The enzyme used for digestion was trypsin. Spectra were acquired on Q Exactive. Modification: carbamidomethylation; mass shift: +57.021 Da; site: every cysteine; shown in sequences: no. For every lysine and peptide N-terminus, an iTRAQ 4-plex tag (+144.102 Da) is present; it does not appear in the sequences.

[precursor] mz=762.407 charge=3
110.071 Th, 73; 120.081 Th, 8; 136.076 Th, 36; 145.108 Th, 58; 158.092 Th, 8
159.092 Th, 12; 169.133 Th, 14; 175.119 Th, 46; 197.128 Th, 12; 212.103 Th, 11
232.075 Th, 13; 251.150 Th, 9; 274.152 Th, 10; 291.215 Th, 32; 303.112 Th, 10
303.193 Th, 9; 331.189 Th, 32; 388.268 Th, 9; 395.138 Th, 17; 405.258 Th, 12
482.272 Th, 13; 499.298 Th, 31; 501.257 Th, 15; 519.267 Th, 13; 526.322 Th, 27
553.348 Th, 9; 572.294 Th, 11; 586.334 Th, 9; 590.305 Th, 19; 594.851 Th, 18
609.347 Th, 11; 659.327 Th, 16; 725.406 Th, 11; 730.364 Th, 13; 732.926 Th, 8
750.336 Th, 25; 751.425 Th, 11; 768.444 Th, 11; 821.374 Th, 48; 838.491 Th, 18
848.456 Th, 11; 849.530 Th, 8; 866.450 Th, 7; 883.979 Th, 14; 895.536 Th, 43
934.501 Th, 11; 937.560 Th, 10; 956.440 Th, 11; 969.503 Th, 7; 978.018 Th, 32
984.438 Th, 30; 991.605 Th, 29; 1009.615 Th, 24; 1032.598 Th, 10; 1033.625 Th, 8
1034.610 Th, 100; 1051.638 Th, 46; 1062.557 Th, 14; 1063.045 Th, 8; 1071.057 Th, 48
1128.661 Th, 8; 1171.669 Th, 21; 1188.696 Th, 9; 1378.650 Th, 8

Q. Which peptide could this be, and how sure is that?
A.
  WSTACAYLHPVLSRPNLR (very high)

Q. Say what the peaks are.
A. y1 (175.119); y4 (499.298); y9 (1051.638); y9²⁺ (526.322); y10 (1188.696); y10²⁺ (594.851); y12²⁺ (732.926); y13²⁺ (768.444); y14²⁺ (848.456); y15²⁺ (883.979); y16²⁺ (934.501); y17²⁺ (978.018); b1 (331.189); b3 (519.267); b4 (590.305); b5 (750.336); b6 (821.374); b7 (984.438); y1-NH3 (158.092); y4-NH3 (482.272); y6-NH3 (725.406); y7-NH3 (838.491); y8-NH3 (937.560); y9-H2O (1033.625); y9-NH3 (1034.610); y10-NH3 (1171.669); y10-NH3²⁺ (586.334); y17-NH3²⁺ (969.503); b3-H2O (501.257); b4-H2O (572.294); a1 (303.193); a7 (956.440); internal PV-CO (169.133); internal PV (197.128); internal PN (212.103); internal AC (232.075); internal LH (251.150); internal ACA (303.112); internal CAY (395.138); internal PVLSR (553.348); Imm-H (110.071); Imm-Y (136.076); Imm-W (159.092); whole tag (145.108)

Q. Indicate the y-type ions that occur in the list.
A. y1, y4, y9, y10, y12, y13, y14, y15, y16 and y17.

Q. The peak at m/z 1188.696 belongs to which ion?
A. m/z 1188.696 is y10: the last 10 residues (HPVLSRPNLR), charge 1+.

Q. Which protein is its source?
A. Choline dehydrogenase, mitochondrial (Chdh, Q8BJ64), residues 240 to 257.

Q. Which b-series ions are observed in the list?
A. b1, b3, b4, b5, b6 and b7.